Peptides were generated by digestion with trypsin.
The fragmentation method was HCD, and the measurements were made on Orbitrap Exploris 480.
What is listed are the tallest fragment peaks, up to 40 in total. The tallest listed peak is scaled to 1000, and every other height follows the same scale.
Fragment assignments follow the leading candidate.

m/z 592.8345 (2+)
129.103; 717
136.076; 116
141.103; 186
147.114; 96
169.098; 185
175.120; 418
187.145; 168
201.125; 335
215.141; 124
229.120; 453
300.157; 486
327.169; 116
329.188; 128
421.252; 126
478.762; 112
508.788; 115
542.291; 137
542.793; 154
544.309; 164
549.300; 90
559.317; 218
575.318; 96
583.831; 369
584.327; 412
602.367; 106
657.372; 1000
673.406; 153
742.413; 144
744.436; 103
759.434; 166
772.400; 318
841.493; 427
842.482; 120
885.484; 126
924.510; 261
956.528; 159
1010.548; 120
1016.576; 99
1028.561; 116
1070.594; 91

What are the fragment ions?
a2+: 141.103
b2+: 169.098
y1+: 175.120
b4+: 327.169
y9++: 508.788
y4-NH3+: 542.291
y10++: 544.309
y4+: 559.317
p-H2O++: 583.831
p-NH3++: 584.327
y6-NH3+: 742.413
y6+: 759.434
b10+: 1010.548
y9+: 1016.576
y10-NH3+: 1070.594

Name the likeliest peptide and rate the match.
PAGTVSIPMRR (0.99)

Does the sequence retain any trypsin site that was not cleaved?
The count is 1, after R10.